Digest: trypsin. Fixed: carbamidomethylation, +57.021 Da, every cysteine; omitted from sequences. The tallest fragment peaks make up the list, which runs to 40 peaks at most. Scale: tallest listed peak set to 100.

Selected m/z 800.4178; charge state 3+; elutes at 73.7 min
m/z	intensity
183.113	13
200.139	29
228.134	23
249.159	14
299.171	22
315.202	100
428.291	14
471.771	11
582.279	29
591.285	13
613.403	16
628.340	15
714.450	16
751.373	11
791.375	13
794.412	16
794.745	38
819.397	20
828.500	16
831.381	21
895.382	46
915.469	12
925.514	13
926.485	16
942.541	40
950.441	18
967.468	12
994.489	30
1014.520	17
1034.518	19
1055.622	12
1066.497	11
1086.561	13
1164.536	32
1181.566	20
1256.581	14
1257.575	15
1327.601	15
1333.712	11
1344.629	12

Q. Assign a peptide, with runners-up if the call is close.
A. QVAIHSAEMVDYLNNTGKIPAK, probability 99%

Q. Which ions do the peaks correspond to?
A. y3 = 315.202; y4 = 428.291; y6 = 613.403; y7 = 714.450; y8 = 828.500; y9 = 942.541; y9^2 = 471.771; y10 = 1055.622; y12 = 1333.712; y18^2 = 994.489; y20^2 = 1086.561; b2 = 228.134; b3 = 299.171; b9 = 967.468; b11 = 1181.566; b11^2 = 591.285; b12 = 1344.629; y9-NH3 = 925.514; b8-NH3 = 819.397; b9-NH3 = 950.441; b11-NH3 = 1164.536; b11-H2O^2 = 582.279; b12-NH3 = 1327.601; b19-NH3^2 = 1034.518; a2 = 200.139; p-H2O^3 = 794.412; p-NH3^3 = 794.745

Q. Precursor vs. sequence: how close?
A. Theoretical m/z = 800.4178, thus error = 0.0 ppm.